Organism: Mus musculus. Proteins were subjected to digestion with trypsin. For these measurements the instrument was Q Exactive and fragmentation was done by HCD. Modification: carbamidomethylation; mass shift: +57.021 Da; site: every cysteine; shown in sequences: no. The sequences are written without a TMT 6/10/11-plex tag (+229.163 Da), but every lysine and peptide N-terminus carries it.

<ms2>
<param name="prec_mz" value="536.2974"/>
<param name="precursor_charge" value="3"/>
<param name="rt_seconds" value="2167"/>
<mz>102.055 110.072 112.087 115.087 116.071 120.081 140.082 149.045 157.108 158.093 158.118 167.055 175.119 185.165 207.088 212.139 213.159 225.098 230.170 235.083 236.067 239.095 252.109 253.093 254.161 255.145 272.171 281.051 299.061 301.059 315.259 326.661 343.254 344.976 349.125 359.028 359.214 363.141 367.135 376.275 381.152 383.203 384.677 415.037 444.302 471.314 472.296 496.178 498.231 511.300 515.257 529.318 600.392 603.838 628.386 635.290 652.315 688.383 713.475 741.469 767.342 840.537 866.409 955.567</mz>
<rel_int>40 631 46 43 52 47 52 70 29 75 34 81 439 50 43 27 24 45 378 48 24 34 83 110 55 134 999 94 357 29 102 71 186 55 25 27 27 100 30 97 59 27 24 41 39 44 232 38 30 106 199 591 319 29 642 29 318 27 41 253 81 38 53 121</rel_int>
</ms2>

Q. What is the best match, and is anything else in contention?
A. LEGVLVN[+0.9840]HNEPR [almost certain, 99%]

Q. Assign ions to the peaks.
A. 272.171 -> y(2) | 628.386 -> b(4) | 110.072 -> imm H | 529.318 -> b(3) | 175.119 -> y(1) | 230.170 -> whole tag | 600.392 -> a(4) | 652.315 -> y(5) | 741.469 -> b(5) | 472.296 -> b(2) | 515.257 -> y(4) | 343.254 -> b(1) | 255.145 -> y(2)-NH3 | 955.567 -> b(7) | 253.093 -> int N[+0.9840]H | 315.259 -> a(1) | 363.141 -> int HNE-H2O | 252.109 -> int HN | 767.342 -> y(6) | 158.093 -> y(1)-NH3 | 326.661 -> y(5)++ | 381.152 -> int HNE | 254.161 -> y(2)-H2O | 866.409 -> y(7) | 185.165 -> int VL-CO | 112.087 -> imm R-NH3 | 225.098 -> int N[+0.9840]H-CO | 713.475 -> a(5) | 102.055 -> imm E | 444.302 -> a(2) | 496.178 -> int N[+0.9840]HNE | 840.537 -> b(6) | 367.135 -> int N[+0.9840]HN | 498.231 -> y(4)-NH3 | 603.838 -> b(9)++ | 157.108 -> y(1)-H2O | 635.290 -> y(5)-NH3 | 383.203 -> y(3)-H2O | 213.159 -> int VL

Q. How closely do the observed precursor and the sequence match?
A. Expected m/z 536.2965; deviation +1.6 ppm.